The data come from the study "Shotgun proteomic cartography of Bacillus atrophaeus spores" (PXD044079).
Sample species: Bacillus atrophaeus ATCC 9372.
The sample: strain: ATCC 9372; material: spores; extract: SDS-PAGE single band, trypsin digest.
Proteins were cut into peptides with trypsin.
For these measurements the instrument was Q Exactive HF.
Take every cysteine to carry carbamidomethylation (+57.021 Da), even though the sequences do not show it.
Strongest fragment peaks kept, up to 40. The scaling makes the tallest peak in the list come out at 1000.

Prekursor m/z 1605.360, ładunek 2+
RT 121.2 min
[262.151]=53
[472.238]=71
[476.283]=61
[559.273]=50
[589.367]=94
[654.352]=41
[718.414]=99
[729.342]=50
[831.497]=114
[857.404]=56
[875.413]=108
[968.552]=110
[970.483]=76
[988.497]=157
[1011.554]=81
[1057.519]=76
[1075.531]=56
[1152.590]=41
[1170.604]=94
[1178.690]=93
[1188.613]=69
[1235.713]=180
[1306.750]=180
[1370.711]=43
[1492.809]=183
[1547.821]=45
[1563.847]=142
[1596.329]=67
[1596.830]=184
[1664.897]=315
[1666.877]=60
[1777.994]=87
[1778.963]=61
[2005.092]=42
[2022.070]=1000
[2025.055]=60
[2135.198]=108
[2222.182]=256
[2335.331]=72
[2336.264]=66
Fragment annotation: 262.151 is y2; 476.283 is y4; 589.367 is y5; 718.414 is y6; 831.497 is y7; 968.552 is y8; 1178.690 is y10; 1235.713 is y11; 1306.750 is y12; 1492.809 is y14; 1563.847 is y15; 1664.897 is y16; 1777.994 is y17; 1011.554 is y19²⁺; 2135.198 is y20; 2335.331 is y22; 1547.821 is y30²⁺; 472.238 is b5; 559.273 is b6; 875.413 is b9; 988.497 is b10; 1075.531 is b11; 1188.613 is b12; 2005.092 is y19-NH3; 729.342 is b8-H2O; 857.404 is b9-H2O; 970.483 is b10-H2O; 1057.519 is b11-H2O; 1170.604 is b12-H2O; 1596.830 is parent-NH3²⁺
Candidate sequences: {"DLSGVSSTQISLPFITAGEAGPLHLELTLSR": "99%"}
PTMs: none; Chemical formula: C142H233N37O47; Theoretical neutral mass: 3208.6980 Da; Bonds covered: 20 of 30; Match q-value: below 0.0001; Precursor neutral mass: 3208.705 Da; Order taken from the database: L2-V5, S7-Q9, P13-F14, G18-E19, P22-L23, T28-L29, S30-R31